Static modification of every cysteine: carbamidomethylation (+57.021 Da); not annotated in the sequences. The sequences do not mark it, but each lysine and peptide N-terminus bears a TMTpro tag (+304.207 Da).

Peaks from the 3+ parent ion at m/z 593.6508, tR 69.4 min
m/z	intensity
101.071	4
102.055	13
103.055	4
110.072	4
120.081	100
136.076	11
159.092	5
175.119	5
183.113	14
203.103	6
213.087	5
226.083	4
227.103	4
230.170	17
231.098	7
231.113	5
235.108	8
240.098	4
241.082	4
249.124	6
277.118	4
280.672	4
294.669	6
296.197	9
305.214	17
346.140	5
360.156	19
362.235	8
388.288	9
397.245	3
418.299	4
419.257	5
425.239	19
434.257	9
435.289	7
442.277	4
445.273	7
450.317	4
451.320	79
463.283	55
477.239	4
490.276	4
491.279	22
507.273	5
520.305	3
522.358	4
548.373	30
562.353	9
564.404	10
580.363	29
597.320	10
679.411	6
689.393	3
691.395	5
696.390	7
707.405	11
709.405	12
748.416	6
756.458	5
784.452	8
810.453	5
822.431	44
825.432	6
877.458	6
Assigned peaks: y1+ +K at 451.32; y2+ +E at 580.36; y3+ +E at 709.41; y4+ +T at 810.45; b1+ +G at 362.24; b2+ +T at 463.28; b4+ +PF at 707.41; b5+ +D at 822.43; y2-H2O+ at 562.35; y3-H2O+ at 691.40; b2-H2O+ at 445.27; b4-H2O+ at 689.39; a2+ at 435.29; a4+ at 679.41; TE-CO internal at 203.10; TE-H2O internal at 213.09; TE internal at 231.10; FT-H2O internal at 231.11; FT internal at 249.12; PFD internal at 360.16; imm E at 102.06; imm F at 120.08; whole tag at 305.21
Top candidate: GTPFDFTEEK (confidence 99%)
Modified residues: only the fixed ones
Calculated mass: 1777.9384 Da
Precursor mass error: -4.4 ppm
Order not fixed by the main ion series: P3-F4

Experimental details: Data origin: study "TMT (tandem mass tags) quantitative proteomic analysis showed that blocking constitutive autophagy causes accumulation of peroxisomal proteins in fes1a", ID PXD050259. Sample origin: Arabidopsis thaliana. Conditions of this sample: material: seedlings; medium: MS solid medium. The sample was digested using trypsin. Mass spectrometer: Q Exactive HF. Fragmentation method: HCD.